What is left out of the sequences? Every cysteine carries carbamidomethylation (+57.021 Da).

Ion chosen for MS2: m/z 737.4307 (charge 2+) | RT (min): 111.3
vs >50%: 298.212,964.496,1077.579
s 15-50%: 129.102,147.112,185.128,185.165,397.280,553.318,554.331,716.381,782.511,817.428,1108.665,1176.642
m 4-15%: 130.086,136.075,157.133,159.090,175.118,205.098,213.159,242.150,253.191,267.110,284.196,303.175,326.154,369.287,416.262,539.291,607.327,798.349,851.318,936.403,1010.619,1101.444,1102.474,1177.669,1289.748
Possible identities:
* LALVLFTYHLQR (very high, 99%)
PTMs: none
Error: -2.4 ppm
Bond coverage: 10 of 11
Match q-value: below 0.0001
From protein: Polyprenol dehydrogenase (DHRSX, Q8N5I4)
Observed mass: 1472.847 Da
Stretches of unproven order: L1-A2
Fragment ions:
175.12 → y1
303.18 → y2
416.26 → y3
553.32 → y4
716.38 → y5
817.43 → y6
964.50 → y7
1077.58 → y8
539.29 → y8^2+
1176.64 → y9
185.13 → b2
298.21 → b3
397.28 → b4
157.13 → a2
369.29 → a4
185.17 → internal LV-CO
213.16 → internal LV
242.15 → internal LQ
284.20 → internal ALV
136.08 → imm(Y)

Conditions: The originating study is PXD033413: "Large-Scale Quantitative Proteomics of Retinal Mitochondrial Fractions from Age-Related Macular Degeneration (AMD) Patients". The sample derives from Homo sapiens. The sample: material: retinal pigment epithelium, organelle-enriched fraction; clinical group: early AMD (Minnesota Grading System stage 2). The peptides come from proteins digested with trypsin. Acquisition instrument: Orbitrap Fusion Lumos.